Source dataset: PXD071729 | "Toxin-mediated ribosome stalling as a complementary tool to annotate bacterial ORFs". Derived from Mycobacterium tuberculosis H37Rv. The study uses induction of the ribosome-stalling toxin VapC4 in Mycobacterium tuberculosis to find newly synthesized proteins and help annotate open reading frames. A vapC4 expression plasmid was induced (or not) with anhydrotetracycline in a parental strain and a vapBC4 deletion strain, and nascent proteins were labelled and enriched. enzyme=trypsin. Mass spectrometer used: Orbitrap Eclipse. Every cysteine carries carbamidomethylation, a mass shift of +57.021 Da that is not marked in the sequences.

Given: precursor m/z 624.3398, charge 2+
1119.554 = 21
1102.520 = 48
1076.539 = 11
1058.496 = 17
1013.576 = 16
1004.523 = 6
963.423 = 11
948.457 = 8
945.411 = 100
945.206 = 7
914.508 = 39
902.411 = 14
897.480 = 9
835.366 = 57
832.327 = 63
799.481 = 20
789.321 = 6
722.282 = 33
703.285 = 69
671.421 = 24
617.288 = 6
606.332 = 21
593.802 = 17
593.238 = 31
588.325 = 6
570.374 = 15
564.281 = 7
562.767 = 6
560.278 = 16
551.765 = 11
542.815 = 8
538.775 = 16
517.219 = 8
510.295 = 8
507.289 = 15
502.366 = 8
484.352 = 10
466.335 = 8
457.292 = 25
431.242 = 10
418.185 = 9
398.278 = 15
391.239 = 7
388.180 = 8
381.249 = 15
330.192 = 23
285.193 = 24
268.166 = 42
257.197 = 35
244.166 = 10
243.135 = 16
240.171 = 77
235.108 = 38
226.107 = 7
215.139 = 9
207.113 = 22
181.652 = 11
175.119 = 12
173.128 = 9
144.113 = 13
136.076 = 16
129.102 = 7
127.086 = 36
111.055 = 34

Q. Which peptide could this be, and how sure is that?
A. YAVDQTIGRPK, probability 99%

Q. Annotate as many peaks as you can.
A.
- 129.102: y1-18
- 136.076: immonium Y
- 207.113: a2
- 235.108: b2
- 244.166: y2
- 391.239: y7-18^2
- 457.292: y4
- 507.289: y9^2
- 542.815: y10^2
- 570.374: y5
- 671.421: y6
- 799.481: y7
- 897.480: y8-17
- 914.508: y8
- 1004.523: b9
- 1013.576: y9

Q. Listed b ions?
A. b2 and b9.

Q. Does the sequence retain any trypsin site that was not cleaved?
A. There are none.